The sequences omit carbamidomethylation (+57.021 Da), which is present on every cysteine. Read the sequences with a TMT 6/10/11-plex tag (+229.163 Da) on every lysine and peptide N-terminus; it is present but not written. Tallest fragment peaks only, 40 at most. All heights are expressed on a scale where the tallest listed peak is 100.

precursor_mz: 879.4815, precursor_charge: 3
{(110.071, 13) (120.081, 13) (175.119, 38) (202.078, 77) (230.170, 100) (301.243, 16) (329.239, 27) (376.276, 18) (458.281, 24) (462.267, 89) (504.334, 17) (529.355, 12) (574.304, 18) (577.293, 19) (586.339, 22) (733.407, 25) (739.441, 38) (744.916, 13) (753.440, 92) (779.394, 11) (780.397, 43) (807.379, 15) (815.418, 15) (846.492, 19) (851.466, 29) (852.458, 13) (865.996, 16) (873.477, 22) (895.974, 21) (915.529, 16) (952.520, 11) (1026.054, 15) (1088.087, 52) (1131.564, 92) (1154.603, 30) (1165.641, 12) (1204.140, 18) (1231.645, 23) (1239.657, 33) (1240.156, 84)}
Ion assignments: y1 (175.119); y4 (462.267); y5 (577.293); y7 (807.379); y10 (1131.564); y11(2+) (744.916); y13(2+) (852.458); y14(2+) (895.974); y15(2+) (952.520); y16(2+) (1026.054); y18(2+) (1154.603); b1 (329.239); b2 (458.281); b3 (586.339); b4 (733.407); b5 (846.492); b9(2+) (753.440); b11(2+) (865.996); b12(2+) (915.529); b15(2+) (1088.087); a1 (301.243); prec-18(3+) (873.477); immonium F (120.081); intact tag (230.170)
Peptide call: VEQFLSSQKPQVTEDSSIR
Conf.: 99%
Alternatives: none
Modified residues: only the fixed ones; Theoretical neutral mass: 2635.4223 Da; Matched intensity: 64%; Backbone bonds with an ion: 13 of 18; Source protein: KpsF/GutQ family sugar-phosphate isomerase (EU348_15760, A0A411DQC0); Location: 200-218; Observed mass: 2635.423 Da; Order not fixed by the main ion series: S7-Q8, P10-Q11, T13-E14, S16-I18

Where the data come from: Species of origin: Chryseobacterium sp. P567. Proteolysis was carried out with trypsin. Fragmentation by HCD; spectra measured on Orbitrap Exploris 480.